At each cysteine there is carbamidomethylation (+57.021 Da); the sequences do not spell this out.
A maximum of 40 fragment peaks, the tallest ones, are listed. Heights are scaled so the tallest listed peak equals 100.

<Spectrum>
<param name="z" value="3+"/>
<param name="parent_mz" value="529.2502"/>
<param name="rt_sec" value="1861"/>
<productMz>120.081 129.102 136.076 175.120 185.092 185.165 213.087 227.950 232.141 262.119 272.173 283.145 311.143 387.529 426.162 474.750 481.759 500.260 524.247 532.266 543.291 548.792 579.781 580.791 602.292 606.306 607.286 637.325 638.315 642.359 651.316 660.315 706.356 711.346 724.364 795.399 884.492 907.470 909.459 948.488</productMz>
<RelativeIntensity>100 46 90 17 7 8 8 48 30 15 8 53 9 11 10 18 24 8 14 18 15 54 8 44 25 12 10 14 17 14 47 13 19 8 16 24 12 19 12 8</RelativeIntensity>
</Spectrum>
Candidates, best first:
* FYDPDGGKVM[Oxidation]IDGR | firm
Molecular formula: C69H104N18O23S
Calculated monoisotopic mass: 1584.7242 Da
Protein: Bile salt export pump (Abcb11, A0AAX6R0R1)
Residues: 1136-1149
Precursor neutral mass: 1584.729 Da
Residues whose order the peaks leave open: F1-Y2, G6-K8, M10-D12
Assigned peaks: Imm-F at 120.081, Imm-Y at 136.076, y(1) at 175.120, internal-DP-CO at 185.092, internal-DP at 213.087, y(2) at 232.141, a(2) at 283.145, b(2) at 311.143, y(11)³⁺ at 387.529, b(3) at 426.162, y(9)²⁺ at 474.750, y(10)²⁺ at 532.266, y(5)-CH4SO at 543.291, y(11)-CH4SO²⁺ at 548.792, y(11)²⁺ at 580.791, y(12)-CH4SO²⁺ at 606.306, y(5) at 607.286, y(12)²⁺ at 638.315, y(6)-CH4SO at 642.359, y(6) at 706.356, y(9)-CH4SO at 884.492, y(9) at 948.488

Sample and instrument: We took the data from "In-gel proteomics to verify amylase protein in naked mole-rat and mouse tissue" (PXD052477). Species listed for the study: Mus musculus and Heterocephalus glaber. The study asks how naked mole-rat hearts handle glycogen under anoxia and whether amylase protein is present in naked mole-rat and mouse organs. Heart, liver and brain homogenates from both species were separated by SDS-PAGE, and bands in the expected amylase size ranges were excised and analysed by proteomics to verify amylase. Peptides were produced with trypsin as the protease. Spectra were recorded on Orbitrap Exploris 480 using HCD fragmentation.